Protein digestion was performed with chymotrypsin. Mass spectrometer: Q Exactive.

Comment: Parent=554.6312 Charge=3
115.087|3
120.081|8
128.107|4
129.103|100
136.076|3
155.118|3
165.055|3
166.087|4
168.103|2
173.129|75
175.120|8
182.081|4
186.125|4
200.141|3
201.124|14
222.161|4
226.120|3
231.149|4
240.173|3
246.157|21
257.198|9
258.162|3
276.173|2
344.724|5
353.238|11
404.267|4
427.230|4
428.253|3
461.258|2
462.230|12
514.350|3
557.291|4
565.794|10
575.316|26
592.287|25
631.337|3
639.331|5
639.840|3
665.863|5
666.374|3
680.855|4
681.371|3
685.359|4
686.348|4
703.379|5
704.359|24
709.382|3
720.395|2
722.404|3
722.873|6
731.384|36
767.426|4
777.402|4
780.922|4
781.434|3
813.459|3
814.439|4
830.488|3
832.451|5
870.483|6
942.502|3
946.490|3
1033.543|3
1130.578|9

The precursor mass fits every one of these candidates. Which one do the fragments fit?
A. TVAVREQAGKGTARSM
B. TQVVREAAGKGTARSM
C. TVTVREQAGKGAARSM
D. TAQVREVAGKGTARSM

The answer is C, TVTVREQAGKGAARSM. A count of matched b and y ions gives 3 for A, 2 for B, 10 for C and 3 for D.

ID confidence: 0.99
Assignments: 592.287 -> y6, 720.395 -> y7, 777.402 -> y8, 631.337 -> y12^2+, 680.855 -> y13^2+, 731.384 -> y14^2+, 780.922 -> y15^2+, 201.124 -> b2, 814.439 -> b7, 942.502 -> b9, 722.873 -> y14-17^2+, 173.129 -> a2